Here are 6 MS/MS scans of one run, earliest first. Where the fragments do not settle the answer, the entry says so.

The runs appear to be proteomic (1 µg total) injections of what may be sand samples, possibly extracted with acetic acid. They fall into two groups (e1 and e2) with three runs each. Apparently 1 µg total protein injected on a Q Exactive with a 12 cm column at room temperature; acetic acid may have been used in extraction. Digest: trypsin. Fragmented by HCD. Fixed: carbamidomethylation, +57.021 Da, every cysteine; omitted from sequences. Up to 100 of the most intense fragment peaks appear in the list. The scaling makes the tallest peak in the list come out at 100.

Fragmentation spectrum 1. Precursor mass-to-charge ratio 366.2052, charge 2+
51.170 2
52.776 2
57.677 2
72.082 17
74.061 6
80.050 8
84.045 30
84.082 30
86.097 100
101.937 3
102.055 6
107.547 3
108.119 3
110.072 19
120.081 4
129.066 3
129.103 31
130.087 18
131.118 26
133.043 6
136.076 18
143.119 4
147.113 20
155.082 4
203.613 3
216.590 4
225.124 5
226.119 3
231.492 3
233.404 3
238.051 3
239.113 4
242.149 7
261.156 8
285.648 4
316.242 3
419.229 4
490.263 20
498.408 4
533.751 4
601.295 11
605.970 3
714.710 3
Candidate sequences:
* LQAGTNK, probability 0.75
Annotated peaks: y1 147.113, y2 261.156, y4 419.229, y5 490.263, b2 242.149, y1-H2O 129.103, y1-NH3 130.087, y6-NH3 601.295, b2-NH3 225.124, internal-AG 129.066, Imm-T 74.061, Imm-Q-NH3 84.045, Imm-K-NH3 84.082, Imm-L/I 86.097

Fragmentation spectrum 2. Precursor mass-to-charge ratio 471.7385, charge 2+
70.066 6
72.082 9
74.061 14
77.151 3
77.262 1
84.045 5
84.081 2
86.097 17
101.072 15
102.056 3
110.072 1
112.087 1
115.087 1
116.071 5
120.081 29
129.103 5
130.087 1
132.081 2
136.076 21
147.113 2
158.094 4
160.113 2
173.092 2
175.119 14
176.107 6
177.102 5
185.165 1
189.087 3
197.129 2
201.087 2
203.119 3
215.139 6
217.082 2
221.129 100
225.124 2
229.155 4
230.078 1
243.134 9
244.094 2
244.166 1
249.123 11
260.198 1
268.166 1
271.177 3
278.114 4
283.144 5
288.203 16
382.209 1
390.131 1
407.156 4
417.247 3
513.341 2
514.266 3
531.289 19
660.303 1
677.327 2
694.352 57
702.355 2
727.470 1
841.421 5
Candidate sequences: none found

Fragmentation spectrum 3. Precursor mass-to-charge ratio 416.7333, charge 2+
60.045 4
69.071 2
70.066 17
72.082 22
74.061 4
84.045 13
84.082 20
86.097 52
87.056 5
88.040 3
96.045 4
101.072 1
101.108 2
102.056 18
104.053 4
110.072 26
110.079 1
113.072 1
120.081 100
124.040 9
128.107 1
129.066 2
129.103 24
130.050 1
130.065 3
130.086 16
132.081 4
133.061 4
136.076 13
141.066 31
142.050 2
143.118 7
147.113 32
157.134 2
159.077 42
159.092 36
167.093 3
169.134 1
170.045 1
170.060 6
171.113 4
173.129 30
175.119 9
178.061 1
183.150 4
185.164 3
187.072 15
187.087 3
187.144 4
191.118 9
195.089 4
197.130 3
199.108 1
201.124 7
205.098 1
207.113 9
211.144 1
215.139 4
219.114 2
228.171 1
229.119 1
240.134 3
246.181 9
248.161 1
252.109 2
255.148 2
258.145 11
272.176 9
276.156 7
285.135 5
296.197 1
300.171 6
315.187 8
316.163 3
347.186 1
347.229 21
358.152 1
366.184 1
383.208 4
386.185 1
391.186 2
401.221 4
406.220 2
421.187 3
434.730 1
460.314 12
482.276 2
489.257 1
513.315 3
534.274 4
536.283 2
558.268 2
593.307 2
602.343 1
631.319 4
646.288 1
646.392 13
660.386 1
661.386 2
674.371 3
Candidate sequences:
* GEWITVK, probability 0.80
Annotated peaks: y1 147.113, y2 246.181, y3 347.229, y4 460.314, y5 646.392, b2 187.072, y1-H2O 129.103, y1-NH3 130.086, y2-H2O 228.171, y5-NH3²⁺ 315.187, a2 159.077, internal-WIT-H2O 383.208, internal-WIT 401.221, Imm-V 72.082, Imm-T 74.061, Imm-E-H2O 84.045, Imm-K-NH3 84.082, Imm-L/I 86.097, Imm-K 101.108, Imm-E 102.056, Imm-W 159.092

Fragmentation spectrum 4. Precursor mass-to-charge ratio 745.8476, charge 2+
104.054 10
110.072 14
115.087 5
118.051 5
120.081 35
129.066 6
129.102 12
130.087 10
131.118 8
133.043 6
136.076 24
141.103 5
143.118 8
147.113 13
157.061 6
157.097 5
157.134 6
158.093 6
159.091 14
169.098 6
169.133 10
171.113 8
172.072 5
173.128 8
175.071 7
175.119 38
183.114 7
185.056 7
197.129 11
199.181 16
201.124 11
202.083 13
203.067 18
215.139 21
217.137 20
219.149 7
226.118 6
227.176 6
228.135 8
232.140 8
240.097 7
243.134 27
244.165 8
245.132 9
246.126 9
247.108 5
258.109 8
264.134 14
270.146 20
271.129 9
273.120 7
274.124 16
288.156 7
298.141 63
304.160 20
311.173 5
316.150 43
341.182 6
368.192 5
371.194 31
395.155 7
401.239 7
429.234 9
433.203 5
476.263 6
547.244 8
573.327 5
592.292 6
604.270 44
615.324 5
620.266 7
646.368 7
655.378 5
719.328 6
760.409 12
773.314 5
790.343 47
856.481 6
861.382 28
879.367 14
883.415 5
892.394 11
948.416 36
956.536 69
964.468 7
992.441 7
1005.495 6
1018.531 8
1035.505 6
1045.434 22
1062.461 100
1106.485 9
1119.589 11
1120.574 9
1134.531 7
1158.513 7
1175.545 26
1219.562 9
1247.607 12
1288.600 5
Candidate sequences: no peptide assigned

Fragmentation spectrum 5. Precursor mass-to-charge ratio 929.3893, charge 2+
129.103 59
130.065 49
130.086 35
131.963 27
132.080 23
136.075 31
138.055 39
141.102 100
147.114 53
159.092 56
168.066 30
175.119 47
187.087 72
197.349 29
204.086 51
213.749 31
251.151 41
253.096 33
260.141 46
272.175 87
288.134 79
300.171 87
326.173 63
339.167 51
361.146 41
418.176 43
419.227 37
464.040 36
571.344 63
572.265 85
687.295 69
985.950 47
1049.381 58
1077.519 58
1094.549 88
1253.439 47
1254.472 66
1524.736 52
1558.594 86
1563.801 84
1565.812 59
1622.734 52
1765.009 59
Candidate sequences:
* LWTGFGFSCDDHQCK, probability 0.90
Elemental formula: C81H112N22O25S2
Share of listed intensity explained: 31%
Annotated peaks: y1 147.114, y4 572.265, y5 687.295, y8 1049.381, y13 1558.594, b2 300.171, y1-H2O 129.103, y1-NH3 130.086, y3-NH3 418.176, a2 272.175, Imm-W 159.092

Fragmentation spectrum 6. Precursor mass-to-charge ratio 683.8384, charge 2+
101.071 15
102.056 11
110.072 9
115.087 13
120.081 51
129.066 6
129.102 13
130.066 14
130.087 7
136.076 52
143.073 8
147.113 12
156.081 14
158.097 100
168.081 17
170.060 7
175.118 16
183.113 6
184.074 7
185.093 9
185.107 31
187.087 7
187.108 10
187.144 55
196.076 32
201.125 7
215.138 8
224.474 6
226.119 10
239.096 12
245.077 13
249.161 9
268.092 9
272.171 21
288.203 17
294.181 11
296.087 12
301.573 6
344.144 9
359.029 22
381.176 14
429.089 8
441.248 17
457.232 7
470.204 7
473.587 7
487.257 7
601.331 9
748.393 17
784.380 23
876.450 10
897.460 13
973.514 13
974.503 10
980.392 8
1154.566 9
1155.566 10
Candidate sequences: unassigned